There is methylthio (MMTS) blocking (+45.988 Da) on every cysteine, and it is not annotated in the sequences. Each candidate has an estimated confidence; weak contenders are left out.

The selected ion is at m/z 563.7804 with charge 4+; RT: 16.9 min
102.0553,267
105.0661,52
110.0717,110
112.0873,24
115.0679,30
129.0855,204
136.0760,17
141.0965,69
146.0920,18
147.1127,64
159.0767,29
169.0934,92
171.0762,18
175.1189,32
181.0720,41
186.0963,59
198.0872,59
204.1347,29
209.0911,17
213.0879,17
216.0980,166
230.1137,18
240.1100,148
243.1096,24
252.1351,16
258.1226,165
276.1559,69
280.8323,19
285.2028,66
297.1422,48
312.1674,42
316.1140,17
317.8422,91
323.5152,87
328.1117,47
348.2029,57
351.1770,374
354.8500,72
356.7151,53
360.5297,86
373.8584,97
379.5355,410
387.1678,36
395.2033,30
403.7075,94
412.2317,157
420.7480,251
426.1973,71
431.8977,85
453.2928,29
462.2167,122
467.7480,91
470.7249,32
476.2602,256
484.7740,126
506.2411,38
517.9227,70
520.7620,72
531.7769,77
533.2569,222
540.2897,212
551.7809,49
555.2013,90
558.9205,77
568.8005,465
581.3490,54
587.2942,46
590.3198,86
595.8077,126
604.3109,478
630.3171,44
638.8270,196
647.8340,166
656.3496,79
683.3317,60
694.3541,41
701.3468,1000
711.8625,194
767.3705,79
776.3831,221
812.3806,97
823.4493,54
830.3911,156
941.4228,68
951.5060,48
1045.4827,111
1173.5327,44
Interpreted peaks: 147.1127: y1 +K | 276.1559: y2 +E | 462.2167: y4 +GE | 533.2569: y5 +A | 701.3468: y7 +PA | 351.1770: y7 2+ | 830.3911: y8 +E | 1045.4827: y10 +SQ | 1173.5327: y12 +GA | 285.2028: b2 +RK | 453.2928: b4 +PA | 581.3490: b5 +Q | 348.2029: b7 2+ +GG | 823.4493: b8 +Q | 412.2317: b8 2+ | 951.5060: b9 +Q | 476.2602: b9 2+ | 317.8422: b9 3+ | 540.2897: b10 2+ +Q | 360.5297: b10 3+ | 568.8005: b11 2+ +G | 379.5355: b11 3+ | 604.3109: b12 2+ +A | 647.8340: b13 2+ +S | 711.8625: b14 2+ +Q | 776.3831: b15 2+ +E | 517.9227: b15 3+ | 258.1226: y5-H2O 2+ | 683.3317: y7-H2O | 812.3806: y8-H2O | 941.4228: y9-NH3 | 470.7249: y9-H2O 2+ | 467.7480: b9-NH3 2+ | 531.7769: b10-NH3 2+ | 595.8077: b12-NH3 2+ | 638.8270: b13-H2O 2+ | 767.3705: b15-H2O 2+ | 159.0767: int(AS) | 198.0872: int(SQ-H2O) | 216.0980: int(SQ) | 243.1096: int(QGG) | 316.1140: int(GEE) | 426.1973: int(QEPA) | 102.0553: imm. E | 112.0873: imm. R-NH3
Assignment: RKPAQGGQQQGASQEPAAGEEK (confident, 99%)
Modified residues: none
Mass error: -0.7 ppm
Matched intensity: 72%
Species: Gallus gallus
Observed mass: 2251.092 Da
Order taken from the database: R1-K2, P3-A4, P16-A17, G19-E20

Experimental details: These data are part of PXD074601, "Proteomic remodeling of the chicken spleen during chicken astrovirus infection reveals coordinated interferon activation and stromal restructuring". The sample analysed here came from Gallus gallus. The sample: strain: specific-pathogen-free White Leghorn; material: spleen; time: 4 days post-infection. The peptides result from digestion with trypsin. The instrument in this experiment was Q Exactive.